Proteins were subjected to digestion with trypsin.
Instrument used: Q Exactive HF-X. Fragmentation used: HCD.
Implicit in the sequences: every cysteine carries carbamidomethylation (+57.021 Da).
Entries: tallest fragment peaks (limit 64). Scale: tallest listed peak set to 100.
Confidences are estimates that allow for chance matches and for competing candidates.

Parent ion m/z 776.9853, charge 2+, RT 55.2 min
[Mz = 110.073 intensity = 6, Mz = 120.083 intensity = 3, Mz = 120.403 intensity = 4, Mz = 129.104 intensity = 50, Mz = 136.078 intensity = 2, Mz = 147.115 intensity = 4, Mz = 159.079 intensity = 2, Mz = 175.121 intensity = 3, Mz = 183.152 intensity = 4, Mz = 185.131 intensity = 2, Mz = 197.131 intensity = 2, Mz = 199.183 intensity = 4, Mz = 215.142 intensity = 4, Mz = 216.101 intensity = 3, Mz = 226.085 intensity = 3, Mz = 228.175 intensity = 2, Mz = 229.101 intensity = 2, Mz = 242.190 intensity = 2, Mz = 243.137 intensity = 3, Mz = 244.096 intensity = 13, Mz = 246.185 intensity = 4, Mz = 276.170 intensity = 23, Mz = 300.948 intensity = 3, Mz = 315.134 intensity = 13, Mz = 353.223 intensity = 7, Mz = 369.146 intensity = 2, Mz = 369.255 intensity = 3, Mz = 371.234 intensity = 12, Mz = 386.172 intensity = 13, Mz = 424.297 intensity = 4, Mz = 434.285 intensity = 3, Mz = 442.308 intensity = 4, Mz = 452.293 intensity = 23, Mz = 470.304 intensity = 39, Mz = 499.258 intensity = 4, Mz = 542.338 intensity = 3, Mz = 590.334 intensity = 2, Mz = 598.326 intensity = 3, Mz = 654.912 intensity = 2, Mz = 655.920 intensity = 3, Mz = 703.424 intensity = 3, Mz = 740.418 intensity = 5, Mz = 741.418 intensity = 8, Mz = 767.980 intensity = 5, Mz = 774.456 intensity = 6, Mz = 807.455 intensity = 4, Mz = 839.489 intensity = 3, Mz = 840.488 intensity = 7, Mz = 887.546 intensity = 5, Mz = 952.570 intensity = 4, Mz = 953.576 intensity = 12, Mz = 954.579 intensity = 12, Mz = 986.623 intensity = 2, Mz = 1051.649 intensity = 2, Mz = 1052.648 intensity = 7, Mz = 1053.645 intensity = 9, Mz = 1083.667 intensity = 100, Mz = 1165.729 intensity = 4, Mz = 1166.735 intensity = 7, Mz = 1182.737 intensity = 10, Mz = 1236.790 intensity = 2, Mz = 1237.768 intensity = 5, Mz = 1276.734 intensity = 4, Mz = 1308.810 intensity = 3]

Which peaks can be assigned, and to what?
[(175.121, "y1+ +R"), (590.334, "y5+"), (703.424, "y6+ +L"), (774.456, "y7+ +A"), (887.546, "y8+ +I"), (1083.667, "y10+ +PV"), (542.338, "y10++"), (1182.737, "y11+ +V"), (655.920, "y12++ +K"), (243.137, "b2+ +EL"), (371.234, "b3+ +K"), (470.304, "b4+ +V"), (353.223, "b3-H2O+"), (452.293, "b4-H2O+"), (215.142, "a2+"), (442.308, "a4+"), (767.980, "p-H2O++"), (185.131, "int(IA)"), (197.131, "int(VP)"), (216.101, "int(SQ)"), (228.175, "int(KV)"), (242.190, "int(LK)"), (424.297, "int(KVPV)")]

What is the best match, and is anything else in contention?
1) ELKVPVIALSQLSR 0.99
Probably co-isolated: NEAALVLVHVIDTR (2+), giving b2+ 244.096, y2+ 276.170, b3+ 315.134, b4+ 386.172, b5+ 499.258, b6+ 598.326, y6+ 740.418, y7+ 839.489, y8+ 952.570